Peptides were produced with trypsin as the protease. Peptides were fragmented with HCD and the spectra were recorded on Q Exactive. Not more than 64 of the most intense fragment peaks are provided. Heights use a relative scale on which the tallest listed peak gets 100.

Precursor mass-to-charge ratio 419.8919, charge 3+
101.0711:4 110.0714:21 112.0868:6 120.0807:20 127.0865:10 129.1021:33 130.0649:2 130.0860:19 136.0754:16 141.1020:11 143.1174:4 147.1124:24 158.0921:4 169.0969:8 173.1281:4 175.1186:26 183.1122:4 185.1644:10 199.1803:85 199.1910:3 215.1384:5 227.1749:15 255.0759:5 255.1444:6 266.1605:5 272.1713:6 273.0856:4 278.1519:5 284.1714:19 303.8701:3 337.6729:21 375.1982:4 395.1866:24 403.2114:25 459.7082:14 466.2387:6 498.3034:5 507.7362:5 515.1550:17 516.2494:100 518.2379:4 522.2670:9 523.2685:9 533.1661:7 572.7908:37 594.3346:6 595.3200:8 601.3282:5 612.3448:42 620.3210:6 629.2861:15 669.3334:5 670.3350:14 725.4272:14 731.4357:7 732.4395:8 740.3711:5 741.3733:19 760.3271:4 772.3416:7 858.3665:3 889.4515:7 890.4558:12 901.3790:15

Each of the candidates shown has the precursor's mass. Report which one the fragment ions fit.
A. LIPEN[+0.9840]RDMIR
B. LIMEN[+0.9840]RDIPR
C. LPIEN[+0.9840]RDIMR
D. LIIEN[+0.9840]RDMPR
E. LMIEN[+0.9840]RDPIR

D (LIIEN[+0.9840]RDMPR). b and y ions that find a matching peak: 4 for A, 5 for B, 2 for C, 10 for D and 2 for E.

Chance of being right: 99%
Annotation: {"R-NH3 immonium": 112.0868, "y1-NH3": 158.0921, "y1": 175.1186, "a2": 199.1803, "b2": 227.1749, "y2-NH3": 255.1444, "y2": 272.1713, "y5++": 337.6729, "y6++": 395.1866, "y3": 403.2114, "y7++": 459.7082, "y8-NH3++": 507.7362, "y8++": 516.2494, "y4": 518.2379, "y9++": 572.7908, "y6-NH3": 772.3416, "y7-NH3": 901.3790}